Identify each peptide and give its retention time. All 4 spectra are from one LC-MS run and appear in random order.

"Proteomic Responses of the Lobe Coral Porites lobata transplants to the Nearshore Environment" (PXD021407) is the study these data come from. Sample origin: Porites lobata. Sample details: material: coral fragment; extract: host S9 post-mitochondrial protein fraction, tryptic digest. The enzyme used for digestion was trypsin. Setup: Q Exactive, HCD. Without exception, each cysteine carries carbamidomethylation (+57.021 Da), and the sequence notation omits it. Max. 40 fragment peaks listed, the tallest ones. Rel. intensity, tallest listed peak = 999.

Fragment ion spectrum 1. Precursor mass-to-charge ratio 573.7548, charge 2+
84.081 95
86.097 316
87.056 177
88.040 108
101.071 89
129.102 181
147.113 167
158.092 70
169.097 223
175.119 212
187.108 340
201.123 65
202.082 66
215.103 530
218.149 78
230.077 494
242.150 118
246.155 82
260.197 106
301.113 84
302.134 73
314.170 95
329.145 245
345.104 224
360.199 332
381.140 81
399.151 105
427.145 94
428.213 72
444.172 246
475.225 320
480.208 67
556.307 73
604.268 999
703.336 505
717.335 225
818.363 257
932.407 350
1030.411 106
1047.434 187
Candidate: VDNDVEDNAR - 99%
Interpreted peaks:
84.081 95 ?
86.097 316 ?
87.056 177 imm. N
88.040 108 imm. D
101.071 89 ?
129.102 181 ?
147.113 167 ?
158.092 70 y1-NH3
169.097 223 ?
175.119 212 y1
187.108 340 a2
201.123 65 ?
202.082 66 DN-CO internal
215.103 530 b2
218.149 78 ?
230.077 494 DN internal
242.150 118 ?
246.155 82 y2
260.197 106 ?
301.113 84 DNA internal
302.134 73 ?
314.170 95 ?
329.145 245 b3
345.104 224 DND internal
360.199 332 y3
381.140 81 ?
399.151 105 ?
427.145 94 b4-NH3
428.213 72 ?
444.172 246 b4
475.225 320 y4
480.208 67 ?
556.307 73 ?
604.268 999 y5
703.336 505 y6
717.335 225 ?
818.363 257 y7
932.407 350 y8
1030.411 106 y9-NH3
1047.434 187 y9
Eluted at 20.6 min

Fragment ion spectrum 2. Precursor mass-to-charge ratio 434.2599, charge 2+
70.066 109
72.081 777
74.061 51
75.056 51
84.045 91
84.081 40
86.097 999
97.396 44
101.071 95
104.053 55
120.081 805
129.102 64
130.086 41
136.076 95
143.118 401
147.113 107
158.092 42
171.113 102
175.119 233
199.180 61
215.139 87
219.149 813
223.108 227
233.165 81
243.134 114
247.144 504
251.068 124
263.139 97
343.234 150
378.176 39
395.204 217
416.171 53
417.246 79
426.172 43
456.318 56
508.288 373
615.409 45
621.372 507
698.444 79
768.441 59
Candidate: VFIIGYR - 99%
Interpreted peaks:
70.066 109 ?
72.081 777 imm. V
74.061 51 ?
75.056 51 ?
84.045 91 ?
84.081 40 ?
86.097 999 imm. L/I
97.396 44 ?
101.071 95 ?
104.053 55 ?
120.081 805 imm. F
129.102 64 ?
130.086 41 ?
136.076 95 imm. Y
143.118 401 IG-CO internal
147.113 107 ?
158.092 42 y1-NH3
171.113 102 IG internal
175.119 233 y1
199.180 61 ?
215.139 87 ?
219.149 813 a2
223.108 227 ?
233.165 81 ?
243.134 114 ?
247.144 504 b2
251.068 124 ?
263.139 97 ?
343.234 150 ?
378.176 39 y3-NH3
395.204 217 y3
416.171 53 ?
417.246 79 ?
426.172 43 ?
456.318 56 ?
508.288 373 y4
615.409 45 ?
621.372 507 y5
698.444 79 ?
768.441 59 y6
Eluted at 57.5 min

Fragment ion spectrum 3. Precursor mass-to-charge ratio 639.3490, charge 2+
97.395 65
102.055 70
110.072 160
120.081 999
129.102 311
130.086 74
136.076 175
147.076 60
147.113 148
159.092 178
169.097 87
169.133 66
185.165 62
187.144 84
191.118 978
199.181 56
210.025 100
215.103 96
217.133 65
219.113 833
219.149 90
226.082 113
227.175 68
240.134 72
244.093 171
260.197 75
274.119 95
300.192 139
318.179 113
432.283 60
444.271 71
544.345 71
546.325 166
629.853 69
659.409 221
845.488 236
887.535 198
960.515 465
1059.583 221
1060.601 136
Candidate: AFVDWINTALK - 99%
Interpreted peaks:
97.395 65 ?
102.055 70 ?
110.072 160 ?
120.081 999 imm. F
129.102 311 y1-H2O
130.086 74 y1-NH3
136.076 175 ?
147.076 60 ?
147.113 148 y1
159.092 178 imm. W
169.097 87 ?
169.133 66 ?
185.165 62 ?
187.144 84 ?
191.118 978 a2
199.181 56 ?
210.025 100 ?
215.103 96 VD internal
217.133 65 ?
219.113 833 b2
219.149 90 ?
226.082 113 ?
227.175 68 ?
240.134 72 ?
244.093 171 ?
260.197 75 y2
274.119 95 ?
300.192 139 ?
318.179 113 b3
432.283 60 y4
444.271 71 ?
544.345 71 ?
546.325 166 y5
629.853 69 ?
659.409 221 y6
845.488 236 y7
887.535 198 ?
960.515 465 y8
1059.583 221 y9
1060.601 136 ?
Eluted at 79.5 min

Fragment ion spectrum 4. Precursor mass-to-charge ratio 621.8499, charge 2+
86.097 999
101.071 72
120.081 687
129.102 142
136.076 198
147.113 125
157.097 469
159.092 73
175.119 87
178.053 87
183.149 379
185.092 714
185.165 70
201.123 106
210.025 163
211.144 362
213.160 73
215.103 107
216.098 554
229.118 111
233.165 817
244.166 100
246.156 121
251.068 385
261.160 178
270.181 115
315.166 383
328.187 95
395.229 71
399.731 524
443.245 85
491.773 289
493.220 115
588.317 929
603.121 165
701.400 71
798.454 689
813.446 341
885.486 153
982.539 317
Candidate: FIPSPLPACIK - 99%
Interpreted peaks:
86.097 999 imm. L/I
101.071 72 ?
120.081 687 imm. F
129.102 142 y1-H2O
136.076 198 ?
147.113 125 y1
157.097 469 PS-CO internal
159.092 73 ?
175.119 87 ?
178.053 87 ?
183.149 379 IP-CO internal
185.092 714 PS internal
185.165 70 ?
201.123 106 ?
210.025 163 ?
211.144 362 IP internal
213.160 73 ?
215.103 107 ?
216.098 554 ?
229.118 111 ?
233.165 817 a2
244.166 100 ?
246.156 121 ?
251.068 385 ?
261.160 178 b2
270.181 115 ?
315.166 383 ?
328.187 95 ?
395.229 71 IPSP internal
399.731 524 y7^2+
443.245 85 y8^2+
491.773 289 y9^2+
493.220 115 ?
588.317 929 y5
603.121 165 ?
701.400 71 y6
798.454 689 y7
813.446 341 ?
885.486 153 y8
982.539 317 y9
Eluted at 60.4 min